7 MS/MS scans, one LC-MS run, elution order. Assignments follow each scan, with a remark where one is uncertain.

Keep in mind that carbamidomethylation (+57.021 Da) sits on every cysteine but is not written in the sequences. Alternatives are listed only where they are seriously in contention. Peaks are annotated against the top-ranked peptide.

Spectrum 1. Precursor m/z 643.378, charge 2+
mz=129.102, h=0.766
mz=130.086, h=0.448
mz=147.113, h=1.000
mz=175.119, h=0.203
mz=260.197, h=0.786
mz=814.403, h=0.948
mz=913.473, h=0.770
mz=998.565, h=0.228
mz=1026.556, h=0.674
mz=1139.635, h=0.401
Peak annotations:
147.113,y1
814.403,b8
260.197,y2
913.473,b9
129.102,y1-H2O
1026.556,b10
130.086,y1-NH3
1139.635,b11
998.565,a10
Best hit: LREAGATDVLLK
How sure: probable, 90%
Alternatives: none close

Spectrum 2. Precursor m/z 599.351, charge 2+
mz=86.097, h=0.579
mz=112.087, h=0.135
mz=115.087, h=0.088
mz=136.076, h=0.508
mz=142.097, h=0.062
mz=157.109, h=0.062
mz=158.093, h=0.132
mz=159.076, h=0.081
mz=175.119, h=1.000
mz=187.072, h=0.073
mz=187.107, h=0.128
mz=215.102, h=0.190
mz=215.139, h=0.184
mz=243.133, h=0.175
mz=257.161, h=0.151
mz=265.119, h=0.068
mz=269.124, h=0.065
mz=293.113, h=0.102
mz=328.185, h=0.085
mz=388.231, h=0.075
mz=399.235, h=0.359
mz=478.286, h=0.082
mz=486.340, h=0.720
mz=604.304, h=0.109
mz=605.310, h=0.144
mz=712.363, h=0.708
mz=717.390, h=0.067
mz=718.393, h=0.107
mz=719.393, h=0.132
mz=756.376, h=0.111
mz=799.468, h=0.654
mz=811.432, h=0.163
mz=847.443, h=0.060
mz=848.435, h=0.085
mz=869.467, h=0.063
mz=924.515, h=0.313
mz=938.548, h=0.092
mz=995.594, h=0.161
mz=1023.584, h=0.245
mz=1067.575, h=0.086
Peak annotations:
175.119,y1
486.340,y4
712.363,b6
799.468,y7
86.097,Imm-L/I
399.235,b3
924.515,b8
1023.584,b9
215.102,internal DV
215.139,a2
243.133,b2
811.432,b7
995.594,a9
257.161,y2-NH3
112.087,Imm-R-NH3
158.093,y1-NH3
187.107,internal DV-CO
938.548,y8-NH3
1067.575,y9-NH3
328.185,internal DVL
478.286,y8(2+)
157.109,y1-H2O
Best hit: IERPTDVLVR
How sure: confident, 99%
Alternatives: none close

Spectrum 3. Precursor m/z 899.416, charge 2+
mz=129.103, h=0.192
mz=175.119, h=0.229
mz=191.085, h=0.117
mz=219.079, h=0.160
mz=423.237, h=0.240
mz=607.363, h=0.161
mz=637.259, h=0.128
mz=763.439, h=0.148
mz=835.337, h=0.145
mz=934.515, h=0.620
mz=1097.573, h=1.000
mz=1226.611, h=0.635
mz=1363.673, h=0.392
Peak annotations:
1097.573,y10
1226.611,y11
934.515,y9
1363.673,y12
423.237,y3
175.119,y1
607.363,y5
219.079,b2
763.439,y7
637.259,b6-CH4SO
191.085,a2
Best hit: M[Oxidation]ASEHEYGNGVAIFTR
How sure: confident, 99%
Alternatives: none close

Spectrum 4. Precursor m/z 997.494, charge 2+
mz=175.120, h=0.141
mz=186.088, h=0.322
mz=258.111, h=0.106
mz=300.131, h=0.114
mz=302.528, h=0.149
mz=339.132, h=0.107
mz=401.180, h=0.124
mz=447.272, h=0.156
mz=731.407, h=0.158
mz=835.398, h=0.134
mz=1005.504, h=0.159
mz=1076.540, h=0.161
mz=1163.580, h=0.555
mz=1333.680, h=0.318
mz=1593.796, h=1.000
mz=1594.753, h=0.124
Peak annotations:
1593.796,y15
1163.580,y11
186.088,b2
1333.680,y13
1076.540,y10
1005.504,y9
447.272,y4
175.120,y1
835.398,y7
401.180,b4
300.131,b3
Best hit: ANNTPYGLSAGIWSDKGSR
How sure: confident, 99%
Alternatives: none close

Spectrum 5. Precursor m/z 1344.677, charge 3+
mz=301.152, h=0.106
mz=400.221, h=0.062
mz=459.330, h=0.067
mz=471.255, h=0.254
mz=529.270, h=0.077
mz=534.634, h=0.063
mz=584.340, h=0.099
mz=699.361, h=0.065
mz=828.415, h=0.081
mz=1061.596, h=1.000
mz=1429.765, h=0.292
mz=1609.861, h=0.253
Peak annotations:
1061.596,y9
1429.765,y13
471.255,b5
301.152,internal TQA
584.340,b6
828.415,b8
459.330,y4
699.361,b7
400.221,b4
Best hit: AVTQALDEAGVTADQVTHINAHATSTPVGDPNEYVALKK
How sure: possible, 50%
Alternatives: AVTQALEEAGVSADQVTHINAHATSTPVGDPNEYVALKK - unlikely, 10%
More than one sequence is compatible with the scan.

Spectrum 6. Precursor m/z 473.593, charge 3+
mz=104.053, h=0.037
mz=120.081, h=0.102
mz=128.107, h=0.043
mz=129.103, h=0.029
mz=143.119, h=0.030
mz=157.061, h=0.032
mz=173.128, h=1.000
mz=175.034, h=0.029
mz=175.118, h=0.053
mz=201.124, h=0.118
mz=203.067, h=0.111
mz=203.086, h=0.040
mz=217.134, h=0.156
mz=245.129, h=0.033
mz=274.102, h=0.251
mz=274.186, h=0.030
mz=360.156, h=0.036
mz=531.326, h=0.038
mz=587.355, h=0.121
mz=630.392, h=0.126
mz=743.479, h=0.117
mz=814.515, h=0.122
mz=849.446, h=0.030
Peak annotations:
173.128,a2
274.102,internal SDA
630.392,y5
814.515,y7
201.124,b2
743.479,y6
203.067,internal SD
203.086,internal AM
531.326,y4
104.053,Imm-M
129.103,y1-H2O
Best hit: SLSDAMAIVDRLK
How sure: probable, 90%
Alternatives: none close

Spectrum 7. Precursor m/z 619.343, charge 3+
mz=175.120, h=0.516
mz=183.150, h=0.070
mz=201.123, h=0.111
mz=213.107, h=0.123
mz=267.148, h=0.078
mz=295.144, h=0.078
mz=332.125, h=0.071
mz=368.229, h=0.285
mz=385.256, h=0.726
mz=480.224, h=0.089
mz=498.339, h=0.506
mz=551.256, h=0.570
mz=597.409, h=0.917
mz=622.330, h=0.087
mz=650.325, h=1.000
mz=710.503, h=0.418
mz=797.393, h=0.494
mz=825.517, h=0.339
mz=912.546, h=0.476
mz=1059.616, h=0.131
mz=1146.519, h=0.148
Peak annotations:
650.325,b7
597.409,y5
385.256,y3
551.256,b6
175.120,y1
498.339,y4
797.393,b8
912.546,y8
825.517,y7
368.229,y3-NH3
1146.519,b11
1059.616,y9
480.224,b5
622.330,a7
267.148,internal FF-CO
295.144,internal FF
Best hit: HGVDAAVFFSDIVIPLR
How sure: confident, 99%
Alternatives: none close

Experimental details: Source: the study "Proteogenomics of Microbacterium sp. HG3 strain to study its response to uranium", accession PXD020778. The specimen is from Microbacterium sp. Conditions of this sample: strain: HG3. Digestion enzyme: trypsin. The instrument used was Q Exactive HF.